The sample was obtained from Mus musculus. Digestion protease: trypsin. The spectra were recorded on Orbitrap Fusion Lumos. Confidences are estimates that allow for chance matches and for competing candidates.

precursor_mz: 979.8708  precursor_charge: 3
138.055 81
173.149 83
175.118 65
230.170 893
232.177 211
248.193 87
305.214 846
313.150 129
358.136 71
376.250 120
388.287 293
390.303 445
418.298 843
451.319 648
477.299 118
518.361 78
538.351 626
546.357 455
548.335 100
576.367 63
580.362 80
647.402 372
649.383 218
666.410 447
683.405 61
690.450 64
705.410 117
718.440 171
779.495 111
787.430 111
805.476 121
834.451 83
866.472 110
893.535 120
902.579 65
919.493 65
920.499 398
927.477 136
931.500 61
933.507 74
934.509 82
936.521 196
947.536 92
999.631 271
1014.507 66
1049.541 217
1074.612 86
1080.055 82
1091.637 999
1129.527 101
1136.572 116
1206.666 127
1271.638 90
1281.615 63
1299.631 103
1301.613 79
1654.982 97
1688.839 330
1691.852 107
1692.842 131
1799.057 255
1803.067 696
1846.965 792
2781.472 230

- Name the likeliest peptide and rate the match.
  1. [TMTpro]-LQTASDESYK[TMTpro]DPTNIQSK[TMTpro] (0.99)

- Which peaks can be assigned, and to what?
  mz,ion
1091.637,y7
305.214,cleaved tag
418.298,b1
1846.965,b11
451.319,y1
538.351,y2
546.357,b2
666.410,y3
390.303,a1
920.499,b6
647.402,b3
649.383,y3-NH3
1049.541,b7
936.521,y11-NH3 2+
718.440,b4
313.150,int. PTN
1206.666,y8
805.476,b5
893.535,y5
1136.572,b8
779.495,y4
866.472,b10 2+
1299.631,b9
548.335,int. K[TMTpro]D
1271.638,a9
1074.612,y7-NH3
1080.055,b14 2+
518.361,a2
690.450,a4
1281.615,b9-H2O
683.405,int. SYK[TMTpro]

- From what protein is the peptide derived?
  Spectrin alpha chain, non-erythrocytic 1 (Sptan1, P16546), residues 1571 to 1588.

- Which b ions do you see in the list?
  b1, b2, b3, b4, b5, b6, b7, b8, b9, b10, b11 and b14.

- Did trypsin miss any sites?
  Missed cleavages: 1; C-terminal to K10.

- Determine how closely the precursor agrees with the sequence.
  Calculated m/z 979.8710 implies an error of -0.2 ppm.